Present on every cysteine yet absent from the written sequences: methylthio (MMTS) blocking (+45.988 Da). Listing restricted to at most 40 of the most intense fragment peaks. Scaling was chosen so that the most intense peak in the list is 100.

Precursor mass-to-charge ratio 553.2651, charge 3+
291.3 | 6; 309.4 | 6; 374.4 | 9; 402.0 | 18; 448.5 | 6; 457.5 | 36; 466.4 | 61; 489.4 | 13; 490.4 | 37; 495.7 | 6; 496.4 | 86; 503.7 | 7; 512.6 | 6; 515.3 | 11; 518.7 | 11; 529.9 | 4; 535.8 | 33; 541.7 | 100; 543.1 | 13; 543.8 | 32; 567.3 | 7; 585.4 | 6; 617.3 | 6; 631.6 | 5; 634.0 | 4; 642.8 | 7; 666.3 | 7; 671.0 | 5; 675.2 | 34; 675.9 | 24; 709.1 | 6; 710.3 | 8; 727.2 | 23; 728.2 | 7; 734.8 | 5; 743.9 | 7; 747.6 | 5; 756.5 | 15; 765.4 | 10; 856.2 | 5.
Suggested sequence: NGHSESDEGKKN(deam)GVAK
Reliability: near certain, 98%
PTMs: deamidation on N12; Calculated mass: 1656.7703 Da; Intensity explained: 49%; Cleavages seen: 9 of 15; Protein: Gelsolin-related protein (BEMITA_LOCUS9370, A0A7S5HGL8); Species: Bemisia tabaci; Observed mass: 1656.773 Da; Order taken from the database: N1-G2, S4-D7, G13-A15
Explained peaks: 374.4 [y4], 489.4 [y5], 617.3 [y6], 402.0 [y8^2], 466.4 [y9^2], 675.2 [y13^2], 743.9 [y14^2], 496.4 [y14^3], 727.2 [b7], 457.5 [b9^2], 585.4 [b11^2], 642.8 [b12^2], 756.5 [b15^2], 291.3 [b3-18], 710.3 [b7-17], 728.2 [b7+i]

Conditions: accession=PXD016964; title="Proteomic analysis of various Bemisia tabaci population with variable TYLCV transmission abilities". Species: Bemisia tabaci. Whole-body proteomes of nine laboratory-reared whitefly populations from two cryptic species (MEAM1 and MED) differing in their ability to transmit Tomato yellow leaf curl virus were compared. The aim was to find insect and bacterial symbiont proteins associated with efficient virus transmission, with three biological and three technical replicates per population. The protease used was trypsin. Instrument: LTQ Orbitrap Velos. Low-resolution MS/MS; allow 0.5 m/z on fragment masses.